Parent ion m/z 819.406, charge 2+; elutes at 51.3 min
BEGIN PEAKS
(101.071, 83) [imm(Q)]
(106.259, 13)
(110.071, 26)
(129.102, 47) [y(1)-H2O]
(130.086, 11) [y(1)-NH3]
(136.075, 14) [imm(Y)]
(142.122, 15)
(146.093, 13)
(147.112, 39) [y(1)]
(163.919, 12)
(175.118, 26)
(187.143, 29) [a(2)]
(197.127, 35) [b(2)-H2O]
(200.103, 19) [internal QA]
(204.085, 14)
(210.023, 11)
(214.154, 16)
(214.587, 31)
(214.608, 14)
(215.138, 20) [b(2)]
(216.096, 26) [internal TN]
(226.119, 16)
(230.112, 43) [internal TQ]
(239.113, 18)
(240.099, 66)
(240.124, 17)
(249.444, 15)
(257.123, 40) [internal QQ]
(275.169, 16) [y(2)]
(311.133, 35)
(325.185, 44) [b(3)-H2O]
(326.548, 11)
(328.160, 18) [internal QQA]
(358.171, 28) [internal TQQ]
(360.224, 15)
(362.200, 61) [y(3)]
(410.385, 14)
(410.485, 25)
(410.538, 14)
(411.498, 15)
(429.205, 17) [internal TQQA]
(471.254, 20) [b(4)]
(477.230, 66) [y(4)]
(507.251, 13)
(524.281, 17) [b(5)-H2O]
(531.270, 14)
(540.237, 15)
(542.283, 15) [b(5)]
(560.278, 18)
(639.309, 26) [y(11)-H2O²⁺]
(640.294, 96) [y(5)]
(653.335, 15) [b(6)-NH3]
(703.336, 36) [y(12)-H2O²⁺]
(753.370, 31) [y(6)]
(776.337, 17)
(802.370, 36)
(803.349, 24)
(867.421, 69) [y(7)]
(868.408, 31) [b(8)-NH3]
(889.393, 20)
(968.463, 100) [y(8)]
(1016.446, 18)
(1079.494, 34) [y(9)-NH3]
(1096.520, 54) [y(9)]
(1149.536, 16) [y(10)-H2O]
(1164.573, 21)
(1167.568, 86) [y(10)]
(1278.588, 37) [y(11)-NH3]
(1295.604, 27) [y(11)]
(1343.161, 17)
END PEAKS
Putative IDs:
* LTQQAQTNIYDSQK (prob. 0.99)
Modified residues: none
Elemental formula: C69H112N20O26
Cleavages seen: 12 of 13
From protein: Uncharacterized protein (DPMN_074710, A0A9D3YKC3)
Residues: 187-200
Cleavage: one end was not made by the enzyme
Order not fixed by the main ion series: L1-T2

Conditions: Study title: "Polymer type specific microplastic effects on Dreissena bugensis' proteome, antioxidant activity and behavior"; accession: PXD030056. The sample was prepared from Dreissena rostriformis bugensis. Sample details: material: digestive gland. Cleaved with trypsin. Measured on Q Exactive HF-X.